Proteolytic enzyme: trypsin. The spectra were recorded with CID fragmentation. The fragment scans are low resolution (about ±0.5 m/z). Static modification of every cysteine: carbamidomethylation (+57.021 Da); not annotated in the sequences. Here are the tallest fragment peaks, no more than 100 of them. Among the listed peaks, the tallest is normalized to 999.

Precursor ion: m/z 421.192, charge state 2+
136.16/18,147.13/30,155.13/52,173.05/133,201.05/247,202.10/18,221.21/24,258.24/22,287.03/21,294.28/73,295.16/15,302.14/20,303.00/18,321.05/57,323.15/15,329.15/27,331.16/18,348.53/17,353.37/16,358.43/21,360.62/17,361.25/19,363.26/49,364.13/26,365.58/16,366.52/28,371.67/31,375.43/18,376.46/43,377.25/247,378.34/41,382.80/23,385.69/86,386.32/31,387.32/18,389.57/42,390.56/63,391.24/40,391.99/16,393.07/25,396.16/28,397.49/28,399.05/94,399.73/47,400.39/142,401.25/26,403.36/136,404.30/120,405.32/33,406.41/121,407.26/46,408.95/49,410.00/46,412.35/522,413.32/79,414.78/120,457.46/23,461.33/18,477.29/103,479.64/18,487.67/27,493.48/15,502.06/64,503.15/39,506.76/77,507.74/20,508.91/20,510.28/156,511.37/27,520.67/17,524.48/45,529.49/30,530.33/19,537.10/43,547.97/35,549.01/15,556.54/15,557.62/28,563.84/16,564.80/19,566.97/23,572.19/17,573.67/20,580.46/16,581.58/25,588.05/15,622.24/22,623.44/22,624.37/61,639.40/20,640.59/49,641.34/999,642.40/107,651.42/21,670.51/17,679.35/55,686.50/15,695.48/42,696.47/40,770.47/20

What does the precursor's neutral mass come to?
840.369 Da; that is (m/z − 1.00728) times 2.

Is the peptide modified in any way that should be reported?
Nope.

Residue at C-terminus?
Lysine, K.

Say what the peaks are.
147.13 [y(1)]; 294.28 [y(2)]; 510.28 [y(4)]; 641.34 [y(5)]; 385.69 [y(6)++]; 201.05 [b(2)]; 173.05 [a(2)]; 412.35 [p-H2O++]; 511.37 [y(4) isotope]; 642.40 [y(5) isotope]

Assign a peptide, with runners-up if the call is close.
{"AEMSEFK": "probable"}

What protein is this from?
PTS system mannose-specific EIIBCA component (manP, O31645), residues 494 to 500.